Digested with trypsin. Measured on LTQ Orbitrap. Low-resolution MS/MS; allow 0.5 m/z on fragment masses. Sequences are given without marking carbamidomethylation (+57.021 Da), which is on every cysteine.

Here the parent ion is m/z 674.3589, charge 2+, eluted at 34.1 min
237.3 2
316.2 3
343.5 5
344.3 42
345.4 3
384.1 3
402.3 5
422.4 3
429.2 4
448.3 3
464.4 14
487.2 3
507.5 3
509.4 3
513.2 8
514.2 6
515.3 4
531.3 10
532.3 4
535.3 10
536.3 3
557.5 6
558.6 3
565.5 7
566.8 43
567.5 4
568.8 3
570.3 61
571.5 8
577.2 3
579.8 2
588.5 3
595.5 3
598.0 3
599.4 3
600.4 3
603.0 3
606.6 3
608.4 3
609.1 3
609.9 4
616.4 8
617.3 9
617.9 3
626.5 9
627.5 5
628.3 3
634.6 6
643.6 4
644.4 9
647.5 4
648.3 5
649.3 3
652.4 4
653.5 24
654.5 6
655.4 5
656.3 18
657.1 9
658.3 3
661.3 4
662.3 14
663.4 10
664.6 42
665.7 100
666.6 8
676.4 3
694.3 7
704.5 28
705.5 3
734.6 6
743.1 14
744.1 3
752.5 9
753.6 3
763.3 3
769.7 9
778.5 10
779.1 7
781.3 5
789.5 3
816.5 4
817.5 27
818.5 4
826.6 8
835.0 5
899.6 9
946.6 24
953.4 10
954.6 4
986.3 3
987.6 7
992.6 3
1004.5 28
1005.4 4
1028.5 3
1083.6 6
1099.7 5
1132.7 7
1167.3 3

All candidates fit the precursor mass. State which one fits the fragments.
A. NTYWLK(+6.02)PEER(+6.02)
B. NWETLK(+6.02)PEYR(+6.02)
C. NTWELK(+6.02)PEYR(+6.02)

C
Tally of matched b and y ions: 6 for A, 10 for B and 14 for C.

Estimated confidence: 0.99
Fragment ions: y2 344.3 | b3-H2O 384.1 | b3 402.3 | b4-H2O 513.2 | b4 531.3 | b4 M+1 532.3 | y8(2+) 566.8 | y4 570.3 | y4 M+1 571.5 | y9(2+) 617.3 | b5 644.4 | precursor-H2O(2+) 665.7 | y5 704.5 | y5 M+1 705.5 | b6 778.5 | y6 817.5 | y6 M+1 818.5 | y7 946.6 | b8 1004.5 | b8 M+1 1005.4 | y8 1132.7